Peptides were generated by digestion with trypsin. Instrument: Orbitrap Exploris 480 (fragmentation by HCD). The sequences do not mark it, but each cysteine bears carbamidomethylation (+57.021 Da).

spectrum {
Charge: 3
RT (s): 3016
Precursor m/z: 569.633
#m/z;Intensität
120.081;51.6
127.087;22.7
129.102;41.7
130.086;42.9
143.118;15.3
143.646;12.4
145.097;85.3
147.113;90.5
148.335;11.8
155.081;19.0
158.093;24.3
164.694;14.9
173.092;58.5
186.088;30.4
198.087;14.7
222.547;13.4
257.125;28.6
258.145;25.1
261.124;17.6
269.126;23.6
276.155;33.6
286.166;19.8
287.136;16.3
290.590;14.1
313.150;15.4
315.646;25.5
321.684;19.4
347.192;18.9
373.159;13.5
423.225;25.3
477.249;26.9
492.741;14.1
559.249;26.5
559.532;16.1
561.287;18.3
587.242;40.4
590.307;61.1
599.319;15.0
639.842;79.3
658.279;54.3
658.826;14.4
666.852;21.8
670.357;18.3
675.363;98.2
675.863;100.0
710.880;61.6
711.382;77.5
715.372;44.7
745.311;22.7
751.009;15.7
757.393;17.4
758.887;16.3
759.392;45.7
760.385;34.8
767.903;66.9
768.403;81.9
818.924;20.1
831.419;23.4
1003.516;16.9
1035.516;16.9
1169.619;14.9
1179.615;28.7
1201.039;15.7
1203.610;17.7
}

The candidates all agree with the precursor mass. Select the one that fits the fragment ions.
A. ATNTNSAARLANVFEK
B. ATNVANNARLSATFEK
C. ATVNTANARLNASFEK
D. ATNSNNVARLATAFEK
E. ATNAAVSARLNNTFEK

Final answer: E, ATNAAVSARLNNTFEK. The number of matched b and y ions is 7 for A, 7 for B, 6 for C, 7 for D and 11 for E.

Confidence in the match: 0.99
Interpreted peaks: 120.08 is imm(F), 129.10 is y1-H2O, 130.09 is y1-NH3, 145.10 is a2, 147.11 is y1, 155.08 is b2-H2O, 158.09 is int NA-CO, 173.09 is b2, 186.09 is int NA, 257.13 is int NAA, 258.15 is y2-H2O, 269.13 is b3-H2O, 276.16 is y2, 287.14 is b3, 423.23 is y3, 590.31 is y10 2+, 639.84 is y11 2+, 666.85 is y12-NH3 2+, 675.36 is y12 2+, 675.86 is y12 2+ 13C, 710.88 is y13 2+, 711.38 is y13 2+ 13C, 759.39 is y14-NH3 2+, 767.90 is y14 2+, 768.40 is y14 2+ 13C, 1179.62 is y10